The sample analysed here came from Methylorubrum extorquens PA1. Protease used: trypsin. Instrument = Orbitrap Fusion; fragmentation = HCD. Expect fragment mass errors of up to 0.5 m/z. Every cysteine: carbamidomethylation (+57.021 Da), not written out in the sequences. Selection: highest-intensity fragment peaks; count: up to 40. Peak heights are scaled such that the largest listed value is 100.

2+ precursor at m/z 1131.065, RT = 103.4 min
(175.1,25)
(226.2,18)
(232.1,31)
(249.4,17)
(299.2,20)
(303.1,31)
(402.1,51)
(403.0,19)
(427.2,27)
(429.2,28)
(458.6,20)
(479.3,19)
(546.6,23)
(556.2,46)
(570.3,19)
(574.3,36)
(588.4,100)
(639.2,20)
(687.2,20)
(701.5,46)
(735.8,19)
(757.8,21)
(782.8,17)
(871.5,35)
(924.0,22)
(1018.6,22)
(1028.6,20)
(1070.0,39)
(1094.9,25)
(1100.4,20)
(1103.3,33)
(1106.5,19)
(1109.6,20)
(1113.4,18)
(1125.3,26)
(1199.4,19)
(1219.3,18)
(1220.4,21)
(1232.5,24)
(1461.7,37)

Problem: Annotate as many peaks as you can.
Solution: 175.1 = y1, 232.1 = y2, 303.1 = y3, 402.1 = y4, 403.0 = y4 13C, 427.2 = b3-H2O, 556.2 = b4-H2O, 570.3 = y6-H2O, 574.3 = b4, 588.4 = y6, 687.2 = b5, 701.5 = y7, 871.5 = y9, 1018.6 = y10, 1028.6 = b8, 1461.7 = y14

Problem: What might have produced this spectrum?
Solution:
* EEWELLNNSQFGLLGEVAGR (99%)

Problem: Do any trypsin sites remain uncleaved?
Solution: It has none.

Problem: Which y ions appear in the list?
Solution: y1, y2, y3, y4, y6, y7, y9, y10 and y14.